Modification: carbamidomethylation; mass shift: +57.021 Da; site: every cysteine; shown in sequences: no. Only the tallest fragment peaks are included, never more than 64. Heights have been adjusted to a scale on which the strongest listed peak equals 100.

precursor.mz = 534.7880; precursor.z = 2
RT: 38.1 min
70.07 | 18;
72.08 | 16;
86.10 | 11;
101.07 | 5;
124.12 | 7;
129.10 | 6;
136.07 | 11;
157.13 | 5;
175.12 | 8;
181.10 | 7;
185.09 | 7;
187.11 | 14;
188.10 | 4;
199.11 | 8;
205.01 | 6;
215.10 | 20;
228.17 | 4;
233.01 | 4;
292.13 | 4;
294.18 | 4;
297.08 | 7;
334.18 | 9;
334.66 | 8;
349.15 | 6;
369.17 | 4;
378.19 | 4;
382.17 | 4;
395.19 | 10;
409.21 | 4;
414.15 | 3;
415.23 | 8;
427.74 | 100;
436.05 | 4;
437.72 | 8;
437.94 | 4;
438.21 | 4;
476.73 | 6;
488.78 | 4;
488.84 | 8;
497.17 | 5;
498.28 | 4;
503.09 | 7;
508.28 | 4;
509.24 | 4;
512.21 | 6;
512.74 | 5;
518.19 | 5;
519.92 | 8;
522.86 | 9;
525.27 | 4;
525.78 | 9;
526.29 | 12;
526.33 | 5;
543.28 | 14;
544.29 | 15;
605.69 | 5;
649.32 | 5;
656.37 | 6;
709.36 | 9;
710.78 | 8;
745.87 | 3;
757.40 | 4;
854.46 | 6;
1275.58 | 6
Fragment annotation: 175.12: y1 | 543.28: y5 | 656.37: y6 | 854.46: y8 | 427.74: y8++ | 215.10: b2 | 526.29: b5 | 525.27: y5-H2O | 476.73: y9-NH3++ | 395.19: b4-H2O | 508.28: b5-H2O | 187.11: a2 | 525.78: precursor-H2O++ | 181.10: int(PT-H2O) | 199.11: int(PT) | 70.07: immonium P | 72.08: immonium V | 86.10: immonium L/I
Proposed sequence: VDPTLPEAAR, strong, 90%
Modified residues: none
Elemental formula: C46H77N13O16
Precursor mass error: +0.3 ppm
Bond coverage: 4 of 9
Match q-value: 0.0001
Source protein: ABC-type iron(III) transport system, permease protein (sfuB, I3R5J0)
Location: 428-437
Taxon: Haloferax mediterranei
Order not shown by the fragments: V1-D2, P3-T4, P6-A9

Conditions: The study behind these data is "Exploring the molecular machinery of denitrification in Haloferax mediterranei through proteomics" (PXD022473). The sample material stems from Haloferax mediterranei ATCC 33500. enzyme=trypsin. Precursor fragmentation: CID.